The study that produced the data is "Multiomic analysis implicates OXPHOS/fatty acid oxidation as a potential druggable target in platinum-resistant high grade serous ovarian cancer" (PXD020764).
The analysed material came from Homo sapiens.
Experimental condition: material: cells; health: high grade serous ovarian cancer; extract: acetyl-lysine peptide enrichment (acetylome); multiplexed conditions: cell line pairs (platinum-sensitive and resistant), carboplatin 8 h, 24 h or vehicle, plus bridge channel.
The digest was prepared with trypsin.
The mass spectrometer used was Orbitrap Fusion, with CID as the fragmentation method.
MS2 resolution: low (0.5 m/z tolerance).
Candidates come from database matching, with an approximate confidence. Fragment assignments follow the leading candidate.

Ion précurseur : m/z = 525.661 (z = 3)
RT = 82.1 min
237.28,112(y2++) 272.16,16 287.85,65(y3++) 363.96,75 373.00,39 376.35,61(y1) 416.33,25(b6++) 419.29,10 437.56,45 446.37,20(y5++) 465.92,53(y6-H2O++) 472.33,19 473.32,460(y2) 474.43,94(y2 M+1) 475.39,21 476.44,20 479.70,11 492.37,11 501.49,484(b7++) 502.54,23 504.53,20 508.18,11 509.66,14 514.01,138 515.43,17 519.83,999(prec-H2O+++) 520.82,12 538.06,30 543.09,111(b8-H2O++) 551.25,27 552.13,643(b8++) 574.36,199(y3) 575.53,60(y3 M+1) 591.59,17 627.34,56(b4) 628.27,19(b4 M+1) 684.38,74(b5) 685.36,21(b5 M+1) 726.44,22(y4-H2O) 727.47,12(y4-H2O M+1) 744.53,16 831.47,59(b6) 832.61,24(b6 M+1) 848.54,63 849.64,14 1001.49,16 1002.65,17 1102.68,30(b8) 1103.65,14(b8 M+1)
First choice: (+229.16)-NIGLGFK(+42.01)TPK(+229.16)
Certainty: 99%
PTMs: a TMT 6/10/11-plex tag on the N-terminus, acetylation on K7 and a TMT 6/10/11-plex tag on K10
Formula: C68[13C]8H125N15[15N]2O18
Calculated mass: 1573.9598 Da
Matched intensity: 84%
Taxon: Homo sapiens
Measured neutral mass: 1573.961 Da
Stretches of unproven order: N1-L4